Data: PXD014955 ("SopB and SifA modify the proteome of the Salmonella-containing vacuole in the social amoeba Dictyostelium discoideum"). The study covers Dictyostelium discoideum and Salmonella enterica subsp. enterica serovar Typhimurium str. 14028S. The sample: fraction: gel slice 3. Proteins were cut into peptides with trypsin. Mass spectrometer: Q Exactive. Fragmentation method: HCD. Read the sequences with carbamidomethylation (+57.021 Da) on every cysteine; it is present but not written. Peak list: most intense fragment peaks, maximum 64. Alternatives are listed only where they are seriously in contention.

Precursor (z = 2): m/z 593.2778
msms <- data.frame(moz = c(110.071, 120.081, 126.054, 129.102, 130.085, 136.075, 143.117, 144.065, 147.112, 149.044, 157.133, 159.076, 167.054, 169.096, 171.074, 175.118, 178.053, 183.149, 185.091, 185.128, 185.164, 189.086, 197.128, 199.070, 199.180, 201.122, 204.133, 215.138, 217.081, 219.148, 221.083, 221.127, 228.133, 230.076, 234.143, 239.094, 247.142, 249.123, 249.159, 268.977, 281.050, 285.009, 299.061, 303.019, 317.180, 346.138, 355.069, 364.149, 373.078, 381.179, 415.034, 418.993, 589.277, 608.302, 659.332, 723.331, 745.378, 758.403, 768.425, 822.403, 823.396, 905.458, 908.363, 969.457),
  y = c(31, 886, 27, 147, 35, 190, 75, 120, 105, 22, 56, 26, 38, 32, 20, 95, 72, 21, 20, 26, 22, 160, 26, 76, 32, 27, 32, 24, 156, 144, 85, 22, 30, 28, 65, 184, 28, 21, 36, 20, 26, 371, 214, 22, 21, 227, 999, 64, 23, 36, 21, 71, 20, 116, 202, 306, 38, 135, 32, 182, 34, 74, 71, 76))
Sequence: DTFVDNLM[Oxidation]SK, probability 99%
Observed mass: 1184.541 Da
Order not shown by the fragments: D1-T2, N6-L7
Peak assignments: 147.112 y1; 234.143 y2; 381.179 y3; 608.302 y5; 723.331 y6; 822.403 y7; 217.081 b2; 364.149 b3; 129.102 y1-18; 130.085 y1-17; 317.180 y3-64; 659.332 y6-64; 758.403 y7-64; 199.070 b2-18; 346.138 b3-18; 189.086 a2; 120.081 immonium F